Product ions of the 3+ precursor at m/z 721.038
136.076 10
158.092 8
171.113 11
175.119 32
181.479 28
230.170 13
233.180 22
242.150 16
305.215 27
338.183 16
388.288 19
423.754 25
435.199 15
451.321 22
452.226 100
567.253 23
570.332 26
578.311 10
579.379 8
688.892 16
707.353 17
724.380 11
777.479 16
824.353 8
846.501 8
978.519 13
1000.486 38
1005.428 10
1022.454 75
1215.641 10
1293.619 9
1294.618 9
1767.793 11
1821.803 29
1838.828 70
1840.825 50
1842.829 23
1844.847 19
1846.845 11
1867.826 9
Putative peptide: [TMTpro]-GSEEK[TMTpro]PTQEN[Deamidated]NYR (confidence 0.99)
PTMs: a TMTpro tag on the N-terminus, a TMTpro tag on K5 and deamidation on N10
Formula: C79[13C]14H147N21[15N]4O33
Bond coverage: 8 of 12
Protein match: Sodium-dependent phosphate transporter 2 (Slc20a2, Q80UP8)
Position in protein: 366-378
Order not shown by the fragments: G1-E3, P6-T7, Q8-E9
What each peak is:
136.076  imm Y
158.092  y1-NH3
175.119  y1
305.215  intact tag
338.183  y2
435.199  y3-NH3
452.226  y3
567.253  y4
570.332  b5++
578.311  b3
707.353  b4
824.353  y6
1005.428  y8-NH3
1022.454  y8

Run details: Organisms in this study: Homo sapiens and Mus musculus. The study tests whether the enzyme PCMT1 forms the C-terminal cyclic imide degron recognised by cereblon (CRBN), and how PCMT1 and CRBN regulate substrates such as GLUL and PPA1. The deposited runs are high-pH fractions of one TMT-multiplexed proteome of hippocampus from wild-type and Crbn knockout mice, with 4 mice per genotype. Sample conditions: run type: fraction series; material: hippocampus; tmt channels: wild type and Crbn knockout mice (4 each); fraction: 7. Protease used: trypsin. Spectra were recorded on Orbitrap Eclipse using HCD fragmentation.